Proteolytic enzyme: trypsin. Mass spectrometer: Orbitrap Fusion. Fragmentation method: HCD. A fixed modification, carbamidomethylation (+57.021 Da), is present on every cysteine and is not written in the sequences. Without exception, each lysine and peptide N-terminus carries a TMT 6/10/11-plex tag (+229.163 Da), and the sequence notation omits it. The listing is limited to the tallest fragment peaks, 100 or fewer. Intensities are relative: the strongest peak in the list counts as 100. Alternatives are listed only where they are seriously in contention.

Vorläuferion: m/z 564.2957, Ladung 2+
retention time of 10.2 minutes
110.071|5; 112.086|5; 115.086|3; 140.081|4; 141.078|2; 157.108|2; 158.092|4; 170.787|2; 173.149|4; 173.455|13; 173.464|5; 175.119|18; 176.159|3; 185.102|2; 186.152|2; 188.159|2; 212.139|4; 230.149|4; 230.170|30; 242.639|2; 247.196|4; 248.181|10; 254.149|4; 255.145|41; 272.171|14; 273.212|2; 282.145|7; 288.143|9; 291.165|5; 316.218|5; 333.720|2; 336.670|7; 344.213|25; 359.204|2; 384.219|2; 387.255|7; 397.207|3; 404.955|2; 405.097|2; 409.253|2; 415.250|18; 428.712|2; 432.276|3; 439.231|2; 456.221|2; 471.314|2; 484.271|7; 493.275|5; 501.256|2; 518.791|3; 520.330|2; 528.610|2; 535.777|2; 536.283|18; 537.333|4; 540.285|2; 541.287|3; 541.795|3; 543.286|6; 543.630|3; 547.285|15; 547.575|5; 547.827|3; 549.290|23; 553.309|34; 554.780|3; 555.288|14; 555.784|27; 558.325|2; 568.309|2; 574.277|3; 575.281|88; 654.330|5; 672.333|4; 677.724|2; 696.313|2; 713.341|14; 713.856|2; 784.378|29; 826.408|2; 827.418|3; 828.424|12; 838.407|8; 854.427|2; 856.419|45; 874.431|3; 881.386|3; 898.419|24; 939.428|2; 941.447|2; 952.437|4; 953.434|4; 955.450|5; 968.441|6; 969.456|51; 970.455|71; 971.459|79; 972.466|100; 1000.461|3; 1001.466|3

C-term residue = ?
The residue is arginine (R).

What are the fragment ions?
175.12: y1 +R
272.17: y2 +P
359.20: y3 +S
553.31: y5 +PP
713.34: y6 +C
784.38: y7 +A
344.21: b1 +N
415.25: b2 +A
575.28: b3 +C
672.33: b4 +P
856.42: b6 +PS
157.11: y1-H2O
158.09: y1-NH3
255.15: y2-NH3
439.23: y4-NH3
536.28: y5-NH3
696.31: y6-NH3
838.41: b6-H2O
316.22: a1
387.26: a2
547.29: a3
828.42: a6
555.29: prec-H2O 2+
555.78: prec-NH3 2+
282.15: int. PPS
112.09: immonium R-NH3
230.17: tag ion

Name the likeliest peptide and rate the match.
1) NACPPSPR, very high, 99%

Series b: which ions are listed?
b1, b2, b3, b4 and b6.

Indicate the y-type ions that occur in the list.
y1, y2, y3, y5, y6 and y7.

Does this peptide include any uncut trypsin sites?
Zero.

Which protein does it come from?
Spermatogenesis-associated protein 3 (SPATA3, Q8NHX4), residues 169 to 176.